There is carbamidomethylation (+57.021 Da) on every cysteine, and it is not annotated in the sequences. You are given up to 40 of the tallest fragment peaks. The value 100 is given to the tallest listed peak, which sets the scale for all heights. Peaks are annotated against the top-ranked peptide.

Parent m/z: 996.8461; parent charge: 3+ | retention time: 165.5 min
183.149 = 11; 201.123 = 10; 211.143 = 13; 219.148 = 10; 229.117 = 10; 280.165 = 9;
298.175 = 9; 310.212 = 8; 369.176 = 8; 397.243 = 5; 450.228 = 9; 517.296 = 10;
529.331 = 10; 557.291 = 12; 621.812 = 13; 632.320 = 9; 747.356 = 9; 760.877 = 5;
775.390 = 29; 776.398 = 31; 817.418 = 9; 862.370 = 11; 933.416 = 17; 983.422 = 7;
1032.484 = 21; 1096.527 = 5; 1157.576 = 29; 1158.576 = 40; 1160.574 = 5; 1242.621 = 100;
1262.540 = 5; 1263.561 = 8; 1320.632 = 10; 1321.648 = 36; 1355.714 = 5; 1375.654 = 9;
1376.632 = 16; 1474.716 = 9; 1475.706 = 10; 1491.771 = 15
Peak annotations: y4 517.296, y5 +D 632.320, y6 +D 747.356, y7 +D 862.370, y8 +A 933.416, y9 +V 1032.484, y11 +PL 1242.621, y11^2 621.812, y12 +I 1355.714, b13^2 760.877, b14^2 +L 817.418, b12-NH3 1375.654, a2 219.148, internal PTV-H2O 280.165, internal PTV 298.175, internal PLV 310.212
Peptide call: FVNTM[Oxidation]TQKPTVEQLIPLVADDDQELK (0.90)
Elemental formula: C131H214N32O45S; Precursor error: +0.1 ppm; Matched intensity: 43%; Source protein: ATP synthase gamma chain (atpG, Q9HT19); Residues: 175-200; Taxon: Pseudomonas aeruginosa; Precursor neutral mass: 2987.516 Da; Residues the ladder does not order: F1-Q13, P16-L17, Q23-K26
Likely co-fragmented peptide: DIASLGIYPAVDPLDSTSR/2 at m/z 995.51, with b2 229.117, y4 450.228, b6 557.291, y7 775.390, y11 1157.576

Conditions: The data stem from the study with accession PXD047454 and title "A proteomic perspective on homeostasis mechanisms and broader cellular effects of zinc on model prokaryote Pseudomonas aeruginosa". The biological material was derived from Pseudomonas aeruginosa PAO1. Protease used: trypsin. The data come from Q Exactive.